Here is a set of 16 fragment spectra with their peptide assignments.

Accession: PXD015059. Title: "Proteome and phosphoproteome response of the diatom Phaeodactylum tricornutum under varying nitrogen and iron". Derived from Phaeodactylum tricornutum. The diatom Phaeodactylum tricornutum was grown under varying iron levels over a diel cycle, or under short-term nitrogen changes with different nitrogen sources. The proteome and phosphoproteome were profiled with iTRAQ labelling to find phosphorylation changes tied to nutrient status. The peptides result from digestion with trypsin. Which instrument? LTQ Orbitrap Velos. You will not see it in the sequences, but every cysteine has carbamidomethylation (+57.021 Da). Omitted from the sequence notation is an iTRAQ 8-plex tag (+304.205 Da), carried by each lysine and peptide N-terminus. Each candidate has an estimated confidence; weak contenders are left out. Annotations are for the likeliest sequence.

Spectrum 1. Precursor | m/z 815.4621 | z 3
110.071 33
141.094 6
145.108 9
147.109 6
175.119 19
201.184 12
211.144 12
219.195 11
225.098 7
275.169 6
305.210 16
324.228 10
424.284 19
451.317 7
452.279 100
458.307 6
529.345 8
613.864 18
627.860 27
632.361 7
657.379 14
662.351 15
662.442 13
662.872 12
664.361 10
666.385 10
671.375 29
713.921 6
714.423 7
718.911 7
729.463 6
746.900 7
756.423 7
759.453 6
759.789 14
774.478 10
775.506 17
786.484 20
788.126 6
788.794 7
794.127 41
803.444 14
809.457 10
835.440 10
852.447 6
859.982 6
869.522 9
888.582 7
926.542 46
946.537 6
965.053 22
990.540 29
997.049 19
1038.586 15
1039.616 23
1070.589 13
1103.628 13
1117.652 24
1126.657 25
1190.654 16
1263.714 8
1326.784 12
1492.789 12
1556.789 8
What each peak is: {"y1 +R": 175.119, "y4 +GIL": 458.307, "y5 +A": 529.345, "y7 +SL": 729.463, "y8 +G": 786.484, "y10 +GM[Oxidation]": 990.540, "y11 +I": 1103.628, "y12 +S": 1190.654, "y13(2+) +H": 664.361, "y16 +GGD": 1556.789, "y17(2+) +L": 835.440, "y20(2+) +PLI": 997.049, "b1 +F": 452.279, "b4 +PLI": 775.506, "b5 +L": 888.582, "b8 +GGD": 1117.652, "b9(2+) +H": 627.860, "b10(2+) +S": 671.375, "b12(2+) +IG": 756.423, "y9-64": 869.522, "y10-64": 926.542, "y12-64": 1126.657, "y13-64": 1263.714, "y13-64(2+)": 632.361, "y16-64": 1492.789, "y17-64(2+)": 803.444, "y20-64(2+)": 965.053, "b11-18(2+)": 718.911, "a1": 424.284, "precursor-64(3+)": 794.127, "precursor-18(3+)": 809.457, "PL internal": 211.144, "HS internal": 225.098, "PLI internal": 324.228, "Imm-H": 110.071, "tag ion": 305.210}
Peptide: FPLILGGDHSIGM[Oxidation]GSLAGILR [0.99]
Mods: oxidation on M13
Matched intensity: 71%
From protein: Arginase (PTTT1_LOCUS21982, A0A8J9S5Z0)
Location: 83-103

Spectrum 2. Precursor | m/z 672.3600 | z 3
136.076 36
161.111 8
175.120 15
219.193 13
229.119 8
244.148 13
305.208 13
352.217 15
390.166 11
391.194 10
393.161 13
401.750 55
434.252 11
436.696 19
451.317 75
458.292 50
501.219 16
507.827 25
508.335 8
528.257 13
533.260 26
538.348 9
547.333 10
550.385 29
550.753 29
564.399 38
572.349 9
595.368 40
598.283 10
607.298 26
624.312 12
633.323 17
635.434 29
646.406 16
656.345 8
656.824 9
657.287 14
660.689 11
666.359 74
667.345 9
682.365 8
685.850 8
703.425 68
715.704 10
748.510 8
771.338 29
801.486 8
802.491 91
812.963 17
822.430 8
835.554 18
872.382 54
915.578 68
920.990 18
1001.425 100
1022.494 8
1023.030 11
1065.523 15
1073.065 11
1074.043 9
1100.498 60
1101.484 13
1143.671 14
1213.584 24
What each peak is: {"y1 +R": 175.120, "y3 +TD": 391.194, "y4 +H": 528.257, "y5 +E": 657.287, "y6 +N": 771.338, "y7 +T": 872.382, "y7(2+)": 436.696, "y8 +E": 1001.425, "y8(2+)": 501.219, "y9 +V": 1100.498, "y9(2+)": 550.753, "y10 +L": 1213.584, "y10(2+)": 607.298, "y11(2+) +V": 656.824, "b1 +E": 434.252, "b2 +L": 547.333, "b3 +V": 646.406, "b4 +G": 703.425, "b5 +V": 802.491, "b6 +L": 915.578, "b8 +VE": 1143.671, "b14(2+)": 920.990, "y10-18(2+)": 598.283, "precursor-18(3+)": 666.359, "VE internal": 229.119}
Peptide: ELVGVLVETNEHTDR [0.99]
Mods: only the fixed ones
Matched intensity: 53%
From protein: Uncharacterized protein (PTTT1_LOCUS55612, A0A8J9THA9)
Location: 312-326

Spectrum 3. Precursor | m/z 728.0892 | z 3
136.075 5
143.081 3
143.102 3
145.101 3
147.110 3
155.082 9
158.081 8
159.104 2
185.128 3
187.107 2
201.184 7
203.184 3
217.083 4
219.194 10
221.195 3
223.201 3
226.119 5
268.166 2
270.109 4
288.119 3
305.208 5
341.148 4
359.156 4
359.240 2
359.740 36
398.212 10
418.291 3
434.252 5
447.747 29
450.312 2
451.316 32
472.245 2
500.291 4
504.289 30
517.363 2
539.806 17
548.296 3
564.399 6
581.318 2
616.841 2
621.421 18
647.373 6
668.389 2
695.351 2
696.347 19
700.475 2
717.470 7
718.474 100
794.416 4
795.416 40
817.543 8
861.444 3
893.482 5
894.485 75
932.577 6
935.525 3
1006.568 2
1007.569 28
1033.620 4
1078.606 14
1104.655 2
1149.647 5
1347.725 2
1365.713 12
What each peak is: {"y1 +K": 451.316, "y2 +I": 564.399, "y3 +G": 621.421, "y4 +P": 718.474, "y4(2+)": 359.740, "y5 +V": 817.543, "y6 +D": 932.577, "y7 +T": 1033.620, "y8 +A": 1104.655, "b1 +E": 434.252, "b2 +F": 581.318, "b3 +D": 696.347, "b4 +V": 795.416, "b5 +V": 894.485, "b6 +I": 1007.569, "b7 +A": 1078.606, "b8 +A": 1149.647, "b10 +TD": 1365.713, "AA internal": 143.081, "PG internal": 155.082, "IA internal": 185.128, "TD internal": 217.083, "PGI internal": 268.166, "ATD-18 internal": 270.109, "ATD internal": 288.119, "AATD internal": 359.156}
Peptide: EFDVVIAATDVPGIK [0.99]
Mods: only the fixed ones
Matched intensity: 68%
From protein: Zeta-carotene desaturase, chloroplastic/chromoplastic (ZDS, B7FPC4)
Location: 355-369

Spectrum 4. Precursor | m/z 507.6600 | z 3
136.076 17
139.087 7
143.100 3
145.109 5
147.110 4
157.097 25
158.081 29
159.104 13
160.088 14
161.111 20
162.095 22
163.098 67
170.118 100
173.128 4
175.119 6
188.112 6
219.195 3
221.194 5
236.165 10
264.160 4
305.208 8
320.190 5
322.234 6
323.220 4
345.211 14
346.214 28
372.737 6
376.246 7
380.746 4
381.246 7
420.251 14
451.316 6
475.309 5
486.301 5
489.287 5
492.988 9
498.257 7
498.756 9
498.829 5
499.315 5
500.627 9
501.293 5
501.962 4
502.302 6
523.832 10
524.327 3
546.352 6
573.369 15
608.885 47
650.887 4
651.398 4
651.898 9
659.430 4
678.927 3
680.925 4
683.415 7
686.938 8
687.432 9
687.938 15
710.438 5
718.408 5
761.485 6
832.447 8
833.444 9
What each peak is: {"y1 +R": 175.119, "y4 +PGK": 761.485, "y4(2+)": 381.246, "y7(2+) +AIT": 523.832, "y8(2+) +V": 573.369, "b1 +A": 376.246, "b2 +V": 475.309, "b3 +A": 546.352, "b4 +I": 659.430, "y4-17(2+)": 372.737, "tag ion": 305.208}
Peptide: AVAITPGKR [0.90]
Mods: only the fixed ones
Matched intensity: 11%
From protein: Histidine biosynthesis HisG C-terminal domain-containing protein (PTTT1_LOCUS27229, A0A8J9X5P9)
Location: 60-68

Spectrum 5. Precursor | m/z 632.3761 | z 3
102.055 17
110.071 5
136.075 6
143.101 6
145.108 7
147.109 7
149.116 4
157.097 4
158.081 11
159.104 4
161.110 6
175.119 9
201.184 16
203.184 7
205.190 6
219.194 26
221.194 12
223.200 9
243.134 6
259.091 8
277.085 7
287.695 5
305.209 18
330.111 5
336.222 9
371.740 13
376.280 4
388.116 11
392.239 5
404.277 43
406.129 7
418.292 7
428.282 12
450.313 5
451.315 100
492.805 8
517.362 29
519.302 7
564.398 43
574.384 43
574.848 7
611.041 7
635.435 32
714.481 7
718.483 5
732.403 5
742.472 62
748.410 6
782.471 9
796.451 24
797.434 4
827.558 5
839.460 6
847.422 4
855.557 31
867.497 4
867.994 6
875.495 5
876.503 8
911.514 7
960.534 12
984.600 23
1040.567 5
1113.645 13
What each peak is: {"y1 +K": 451.315, "y2 +I": 564.398, "y3 +A": 635.435, "y4 +M[Oxidation]": 782.471, "y5 +E": 911.514, "b1 +V": 404.277, "b2 +L": 517.362, "b3 +G": 574.384, "b5 +PA": 742.472, "b6 +L": 855.557, "b7 +E": 984.600, "b8 +E": 1113.645, "a1": 376.280, "a5": 714.481, "a6": 827.558, "precursor-64(3+)": 611.041, "LE internal": 243.134, "EE internal": 259.091, "EM[Oxidation] internal": 277.085, "EEM[Oxidation]-18 internal": 388.116, "EEM[Oxidation] internal": 406.129, "Imm-E": 102.055, "tag ion": 305.209}
Peptide: VLGPALEEM[Oxidation]AIK [0.99]
Mods: oxidation on M9
Matched intensity: 62%
From protein: Thioredoxin domain-containing protein (PHATRDRAFT_14096, B7G3E3)
Location: 30-41

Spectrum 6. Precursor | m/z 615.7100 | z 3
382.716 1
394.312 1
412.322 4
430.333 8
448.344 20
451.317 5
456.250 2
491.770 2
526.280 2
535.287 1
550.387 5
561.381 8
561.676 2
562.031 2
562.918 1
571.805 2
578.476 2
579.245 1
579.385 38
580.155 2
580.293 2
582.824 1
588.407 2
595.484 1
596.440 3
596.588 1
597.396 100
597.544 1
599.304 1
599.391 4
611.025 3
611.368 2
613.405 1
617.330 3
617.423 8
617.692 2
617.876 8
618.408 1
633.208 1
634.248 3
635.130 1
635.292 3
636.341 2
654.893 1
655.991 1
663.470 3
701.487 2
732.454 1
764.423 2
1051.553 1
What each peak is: {"y1 +K": 451.317, "y2 +V": 550.387, "y3 +L": 663.470, "b5": 764.423, "b8-18": 1051.553}
Peptide: SGPFAFASLLVK [0.90]
Mods: only the fixed ones
Matched intensity: 5%
From protein: Phosphoinositide phospholipase C (PTTT1_LOCUS16606, A0A8J9STL4)
Location: 202-213

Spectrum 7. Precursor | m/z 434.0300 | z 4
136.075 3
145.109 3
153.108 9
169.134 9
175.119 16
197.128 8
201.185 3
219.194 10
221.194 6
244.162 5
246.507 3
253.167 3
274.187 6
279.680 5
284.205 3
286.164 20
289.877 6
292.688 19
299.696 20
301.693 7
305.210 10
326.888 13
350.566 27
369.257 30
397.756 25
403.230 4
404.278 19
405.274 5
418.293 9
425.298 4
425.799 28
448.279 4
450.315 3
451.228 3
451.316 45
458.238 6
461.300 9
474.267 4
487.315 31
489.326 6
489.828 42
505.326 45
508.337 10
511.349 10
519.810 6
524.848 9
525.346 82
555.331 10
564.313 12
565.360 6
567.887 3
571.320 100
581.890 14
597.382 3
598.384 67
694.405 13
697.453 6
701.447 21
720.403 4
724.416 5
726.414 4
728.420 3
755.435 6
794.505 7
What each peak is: {"y1 +R": 175.119, "y2 +V": 274.187, "y3 +E": 403.230, "y4 +A": 474.267, "y5 +P": 571.320, "y5(2+)": 286.164, "y7 +AL": 755.435, "b1(2+) +K": 369.257, "b2(2+) +L": 425.799, "b3(2+) +Q": 489.828, "b4(2+) +A": 525.346, "b5(2+) +L": 581.890, "tag ion": 305.210}
Peptide: KLQALPAEVR [0.99]
Mods: only the fixed ones
Matched intensity: 39%
From protein: Delta-1-pyrroline-5-carboxylate synthase (P5CS, B7GBH2)
Location: 328-337

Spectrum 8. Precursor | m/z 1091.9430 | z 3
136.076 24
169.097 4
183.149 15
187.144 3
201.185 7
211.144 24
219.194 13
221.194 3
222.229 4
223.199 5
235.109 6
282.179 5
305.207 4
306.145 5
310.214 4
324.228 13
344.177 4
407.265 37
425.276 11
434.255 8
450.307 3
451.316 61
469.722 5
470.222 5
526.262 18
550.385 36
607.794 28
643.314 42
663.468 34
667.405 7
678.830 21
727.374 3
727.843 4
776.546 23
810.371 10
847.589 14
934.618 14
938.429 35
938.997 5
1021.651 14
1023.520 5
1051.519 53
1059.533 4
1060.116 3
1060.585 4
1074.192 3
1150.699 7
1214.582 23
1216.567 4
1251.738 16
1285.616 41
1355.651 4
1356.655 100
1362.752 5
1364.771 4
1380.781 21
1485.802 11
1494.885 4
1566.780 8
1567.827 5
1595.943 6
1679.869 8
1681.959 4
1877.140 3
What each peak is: {"y1 +K": 451.316, "y2 +V": 550.385, "y3 +L": 663.468, "y4 +I": 776.546, "y5 +A": 847.589, "y6 +S": 934.618, "y7 +S": 1021.651, "y8 +E": 1150.699, "y9 +T": 1251.738, "y10 +E": 1380.781, "b1 +E": 434.255, "b5": 810.371, "b7 +GA": 938.429, "b8 +I": 1051.519, "b9 +Y": 1214.582, "b10 +A": 1285.616, "b11 +A": 1356.655, "b13 +PL": 1566.780, "b14 +I": 1679.869, "a8": 1023.520, "AP internal": 169.097, "PL-28 internal": 183.149, "PL internal": 211.144, "YA internal": 235.109, "APL internal": 282.179, "YAA internal": 306.145, "PLI internal": 324.228, "TIE internal": 344.177, "PLIT internal": 425.276, "Imm-Y": 136.076}
Peptide: ESSSDGAIYAAPLITIETESSAILVK [0.99]
Mods: only the fixed ones
Matched intensity: 69%
From protein: Late endosomal/lysosomal adaptor and MAPK and MTOR activator 5 (PTTT1_LOCUS27131, A0A8J9T7F8)
Location: 75-100

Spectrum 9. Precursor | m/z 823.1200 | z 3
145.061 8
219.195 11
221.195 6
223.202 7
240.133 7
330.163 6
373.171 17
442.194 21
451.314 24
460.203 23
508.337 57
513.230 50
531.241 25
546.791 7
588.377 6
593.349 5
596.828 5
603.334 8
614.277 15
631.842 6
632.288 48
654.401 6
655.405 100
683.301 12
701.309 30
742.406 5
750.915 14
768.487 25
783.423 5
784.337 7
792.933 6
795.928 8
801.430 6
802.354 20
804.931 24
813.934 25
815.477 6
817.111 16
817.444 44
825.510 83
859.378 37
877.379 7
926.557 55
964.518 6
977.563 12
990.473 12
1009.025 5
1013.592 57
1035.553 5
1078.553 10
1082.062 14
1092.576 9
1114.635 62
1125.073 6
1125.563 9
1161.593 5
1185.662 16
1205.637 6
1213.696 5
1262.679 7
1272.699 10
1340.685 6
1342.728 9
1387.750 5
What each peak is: {"y1 +K": 451.314, "y2 +H": 588.377, "y6": 1078.553, "y8 +AL": 1262.679, "y8(2+)": 631.842, "y12(2+)": 795.928, "b7": 964.518, "b8 +A": 1035.553, "b9 +G": 1092.576, "b17(2+)": 1009.025, "precursor-18(3+)": 817.111, "precursor-17(3+)": 817.444}
Peptide: SSIVDASAGIALNDNFHK [0.90]
Mods: only the fixed ones
Matched intensity: 12%
From protein: Glyceraldehyde-3-phosphate dehydrogenase (GapC2, Q9M7R3)
Location: 292-309

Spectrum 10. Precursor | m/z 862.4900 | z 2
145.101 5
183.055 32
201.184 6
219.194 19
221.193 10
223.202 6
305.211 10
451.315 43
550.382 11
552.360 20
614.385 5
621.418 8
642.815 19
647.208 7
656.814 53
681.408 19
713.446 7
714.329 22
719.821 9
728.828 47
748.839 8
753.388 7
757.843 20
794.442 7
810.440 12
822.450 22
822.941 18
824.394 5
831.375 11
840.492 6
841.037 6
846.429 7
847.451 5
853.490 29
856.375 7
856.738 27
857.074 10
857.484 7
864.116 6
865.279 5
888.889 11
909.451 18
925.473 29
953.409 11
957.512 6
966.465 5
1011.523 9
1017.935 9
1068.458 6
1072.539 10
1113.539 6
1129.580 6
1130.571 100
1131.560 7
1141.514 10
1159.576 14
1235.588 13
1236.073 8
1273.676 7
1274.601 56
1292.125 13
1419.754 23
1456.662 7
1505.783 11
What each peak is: {"y1 +K": 451.315, "y3 +VY": 713.446, "y5 +ED": 957.512, "b6": 1011.523, "tag ion": 305.211}
Peptide: TTFLEDVYK [0.90]
Mods: only the fixed ones
Matched intensity: 8%
From protein: Uncharacterized protein (PTTT1_LOCUS48030, A0A8J9X6N0)
Location: 15-23

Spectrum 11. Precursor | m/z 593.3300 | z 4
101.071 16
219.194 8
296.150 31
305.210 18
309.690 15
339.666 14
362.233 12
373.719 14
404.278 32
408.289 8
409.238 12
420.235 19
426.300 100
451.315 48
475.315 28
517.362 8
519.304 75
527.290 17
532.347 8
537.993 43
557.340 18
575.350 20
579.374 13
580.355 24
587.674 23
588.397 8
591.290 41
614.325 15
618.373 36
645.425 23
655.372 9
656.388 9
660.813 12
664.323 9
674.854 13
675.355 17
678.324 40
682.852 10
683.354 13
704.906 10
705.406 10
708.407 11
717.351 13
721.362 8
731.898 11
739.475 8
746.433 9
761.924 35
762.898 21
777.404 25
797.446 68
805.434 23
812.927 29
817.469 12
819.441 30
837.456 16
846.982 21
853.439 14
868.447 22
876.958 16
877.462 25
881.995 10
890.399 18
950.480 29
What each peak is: {"y5": 591.290, "y5(2+)": 296.150, "y6 +S": 678.324, "y6(2+)": 339.666, "y12(2+)": 664.323, "y15(2+) +ALL": 812.927, "y16(2+) +Q": 876.958, "b1 +D": 420.235, "b2 +V": 519.304, "b3 +V": 618.373, "b4 +Q": 746.433, "b5 +A": 817.469, "b9(2+)": 655.372, "b10(2+) +V": 704.906, "b11(2+) +N": 761.924, "b12(2+) +A": 797.446, "b13(2+) +V": 846.982, "y5-64": 527.290, "y6-64": 614.325, "y16-17(2+)": 868.447, "b14-17(2+)": 881.995, "Imm-Q": 101.071, "tag ion": 305.210, "b10(2+) M+1": 705.406, "y16(2+) M+1": 877.462}
Peptide: DVVQALLEHVNAVSPATM[Oxidation]R [0.90]
Mods: oxidation on M18
Matched intensity: 44%
From protein: ATPase F1/V1/A1 complex alpha/beta subunit nucleotide-binding domain-containing protein (PHATRDRAFT_31465, B7FRE6)
Location: 637-655

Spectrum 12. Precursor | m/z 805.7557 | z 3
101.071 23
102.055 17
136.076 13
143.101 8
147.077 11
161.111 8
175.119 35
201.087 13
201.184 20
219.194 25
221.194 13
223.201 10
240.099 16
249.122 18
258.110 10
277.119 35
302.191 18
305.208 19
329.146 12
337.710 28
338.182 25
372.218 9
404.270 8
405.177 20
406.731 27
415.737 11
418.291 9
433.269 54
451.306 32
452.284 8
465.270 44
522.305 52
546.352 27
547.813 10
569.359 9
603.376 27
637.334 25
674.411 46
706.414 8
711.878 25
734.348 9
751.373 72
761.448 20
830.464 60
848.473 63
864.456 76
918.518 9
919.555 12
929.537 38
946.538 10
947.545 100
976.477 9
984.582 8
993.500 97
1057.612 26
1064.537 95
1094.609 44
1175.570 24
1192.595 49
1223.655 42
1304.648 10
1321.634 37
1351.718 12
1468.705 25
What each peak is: {"y1 +R": 175.119, "y2 +Y": 338.182, "y4 +AL": 522.305, "y5 +D": 637.334, "y6 +N": 751.373, "y7 +L": 864.456, "y8 +E": 993.500, "y9 +A": 1064.537, "y10 +Q": 1192.595, "y11 +E": 1321.634, "y12 +F": 1468.705, "b1 +Q": 433.269, "b2 +L": 546.352, "b3 +G": 603.376, "b4 +A": 674.411, "b5 +S": 761.448, "b6 +S": 848.473, "b7 +V": 947.545, "b8 +F": 1094.609, "b9 +E": 1223.655, "b10 +Q": 1351.718, "y6-17": 734.348, "y8-17": 976.477, "y10-17": 1175.570, "b6-18": 830.464, "b7-18": 929.537, "a7": 919.555, "AE internal": 201.087, "EQ-18 internal": 240.099, "FE-28 internal": 249.122, "EQ internal": 258.110, "FE internal": 277.119, "EQA internal": 329.146, "FEQ internal": 405.177, "Imm-Q": 101.071, "Imm-E": 102.055, "Imm-Y": 136.076}
Peptide: QLGASSVFEQAELNDALYR [0.99]
Mods: only the fixed ones
Matched intensity: 76%
From protein: phosphoenolpyruvate carboxylase (ptpepc2, F1SXA2)
Location: 268-286

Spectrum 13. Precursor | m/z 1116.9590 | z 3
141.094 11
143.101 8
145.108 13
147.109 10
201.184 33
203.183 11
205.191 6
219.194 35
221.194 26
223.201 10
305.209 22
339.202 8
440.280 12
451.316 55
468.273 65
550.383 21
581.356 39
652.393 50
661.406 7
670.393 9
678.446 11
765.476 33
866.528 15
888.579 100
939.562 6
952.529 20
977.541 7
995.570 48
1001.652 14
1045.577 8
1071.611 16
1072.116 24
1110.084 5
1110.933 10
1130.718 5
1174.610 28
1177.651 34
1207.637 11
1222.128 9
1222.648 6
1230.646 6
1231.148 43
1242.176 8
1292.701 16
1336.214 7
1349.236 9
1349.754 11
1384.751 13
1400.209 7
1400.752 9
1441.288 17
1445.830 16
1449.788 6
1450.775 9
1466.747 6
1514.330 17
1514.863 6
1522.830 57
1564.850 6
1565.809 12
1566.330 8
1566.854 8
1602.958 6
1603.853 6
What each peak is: {"y1 +K": 451.316, "y2 +V": 550.383, "y3 +Q": 678.446, "y5 +PL": 888.579, "y6 +I": 1001.652, "y7 +E": 1130.718, "y10 +GEE": 1445.830, "y11(2+) +K": 939.562, "y13(2+) +TY": 1071.611, "y15(2+) +PD": 1177.651, "y16(2+) +E": 1242.176, "y17(2+) +T": 1292.701, "y18(2+) +L": 1349.236, "y19(2+) +A": 1384.751, "y20(2+) +L": 1441.288, "b1 +Y": 468.273, "b2 +L": 581.356, "b3 +A": 652.393, "b4 +L": 765.476, "b5 +T": 866.528, "b6 +E": 995.570, "b8 +PD": 1207.637, "b11(2+) +TYK": 952.529, "b13(2+) +GE": 1045.577, "b14(2+) +E": 1110.084, "b15(2+) +E": 1174.610, "b16(2+) +I": 1231.148, "b18(2+) +PL": 1336.214, "b20(2+) +QV": 1449.788, "y3-17": 661.406, "b16-18(2+)": 1222.128, "b16-17(2+)": 1222.648, "a1": 440.280, "PLQ internal": 339.202, "tag ion": 305.209, "y13(2+) M+1": 1072.116}
Peptide: YLALTEPDTYKGEEEIPLQVK [0.99]
Mods: only the fixed ones
Matched intensity: 69%
From protein: Heat shock protein 90 (PTTT1_LOCUS36965, A0A8J9SS28)
Location: 51-71

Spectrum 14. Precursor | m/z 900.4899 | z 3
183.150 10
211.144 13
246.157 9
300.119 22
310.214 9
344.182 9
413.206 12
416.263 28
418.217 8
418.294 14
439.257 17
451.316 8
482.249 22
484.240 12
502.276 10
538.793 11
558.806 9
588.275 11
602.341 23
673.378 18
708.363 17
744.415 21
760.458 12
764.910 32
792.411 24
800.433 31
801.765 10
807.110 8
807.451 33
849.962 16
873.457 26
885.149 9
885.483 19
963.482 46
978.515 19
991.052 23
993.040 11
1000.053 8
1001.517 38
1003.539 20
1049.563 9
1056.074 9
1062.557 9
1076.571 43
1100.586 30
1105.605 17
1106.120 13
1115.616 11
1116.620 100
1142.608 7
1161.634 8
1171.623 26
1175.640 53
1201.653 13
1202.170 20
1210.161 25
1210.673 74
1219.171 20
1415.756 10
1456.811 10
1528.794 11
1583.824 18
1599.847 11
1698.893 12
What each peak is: {"y2 +AR": 246.157, "y4 +GL": 416.263, "y5 +W": 602.341, "y6 +A": 673.378, "y7 +A": 744.415, "y8 +E": 873.457, "y9 +Q": 1001.517, "y10 +V": 1100.586, "y11 +A": 1171.623, "y15": 1583.824, "y15(2+)": 792.411, "b1 +I": 418.294, "b4 +NVE": 760.458, "b6 +QD": 1003.539, "b7 +L": 1116.620, "b10 +PSD": 1415.756, "b11 +L": 1528.794, "b12 +A": 1599.847, "PSD internal": 300.119, "DLPS internal": 413.206, "PSDLA internal": 484.240}
Peptide: INVEQDLPSDLAVQEAAWGLAR [0.90]
Mods: only the fixed ones
Matched intensity: 39%
From protein: Fructose-bisphosphate aldolase (PTTT1_LOCUS32961, A0A8J9TRB0)
Location: 96-117

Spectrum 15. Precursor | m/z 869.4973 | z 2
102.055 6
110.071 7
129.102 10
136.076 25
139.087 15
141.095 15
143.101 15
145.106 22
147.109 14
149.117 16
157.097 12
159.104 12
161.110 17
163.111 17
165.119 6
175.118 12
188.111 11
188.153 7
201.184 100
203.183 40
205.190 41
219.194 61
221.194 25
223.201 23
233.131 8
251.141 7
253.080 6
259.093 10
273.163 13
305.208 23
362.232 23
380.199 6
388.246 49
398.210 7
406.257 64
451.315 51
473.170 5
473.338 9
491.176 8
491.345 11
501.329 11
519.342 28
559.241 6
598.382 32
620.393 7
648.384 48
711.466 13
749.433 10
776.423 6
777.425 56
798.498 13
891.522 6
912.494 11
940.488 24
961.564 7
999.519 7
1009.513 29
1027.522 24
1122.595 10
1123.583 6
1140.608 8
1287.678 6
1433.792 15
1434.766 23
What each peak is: {"y1 +K": 451.315, "y2 +F": 598.382, "y3 +L": 711.466, "y4 +S": 798.498, "y5 +Y": 961.564, "b1 +T": 406.257, "b2 +I": 519.342, "b3 +E": 648.384, "b4 +E": 777.425, "b5 +Y": 940.488, "b6 +S": 1027.522, "b7 +L": 1140.608, "b8 +F": 1287.678, "b2-18": 501.329, "b6-18": 1009.513, "b7-18": 1122.595, "a2": 491.345, "a3": 620.393, "a4": 749.433, "a5": 912.494, "a6": 999.519, "Imm-E": 102.055, "Imm-Y": 136.076}
Peptide: TIEEYSLFK [0.99]
Mods: only the fixed ones
Matched intensity: 41%
From protein: Eukaryotic translation initiation factor 4E (PHATRDRAFT_44459, B7FU68)
Location: 78-86

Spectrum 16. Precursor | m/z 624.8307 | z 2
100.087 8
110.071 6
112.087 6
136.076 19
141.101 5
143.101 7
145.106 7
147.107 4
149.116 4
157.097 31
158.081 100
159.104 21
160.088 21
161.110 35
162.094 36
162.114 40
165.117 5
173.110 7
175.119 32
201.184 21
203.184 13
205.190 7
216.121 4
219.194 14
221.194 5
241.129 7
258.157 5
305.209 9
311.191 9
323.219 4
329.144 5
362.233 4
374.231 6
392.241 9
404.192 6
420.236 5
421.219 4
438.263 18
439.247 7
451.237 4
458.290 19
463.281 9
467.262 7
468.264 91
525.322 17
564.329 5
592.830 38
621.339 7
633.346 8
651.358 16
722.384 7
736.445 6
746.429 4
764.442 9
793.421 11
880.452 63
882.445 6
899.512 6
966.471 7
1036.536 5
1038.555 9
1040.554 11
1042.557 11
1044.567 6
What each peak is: {"y1 +R": 175.119, "b1 +S": 392.241, "b2 +A": 463.281, "b3 +T": 564.329, "b4 +S": 651.358, "b5 +L": 764.442, "y2-64": 258.157, "y3-64": 421.219, "y6-64": 722.384, "y7-64": 793.421, "b4-18": 633.346, "b5-18": 746.429, "a5": 736.445, "precursor-64(2+)": 592.830, "Imm-R-17": 112.087, "Imm-Y": 136.076, "tag ion": 305.209}
Peptide: SATSLYM[Oxidation]R [0.90]
Mods: oxidation on M7
Matched intensity: 21%
From protein: Nuclear pore complex protein Nup153 (PHATRDRAFT_43752, B7FTC3)
Location: 1592-1599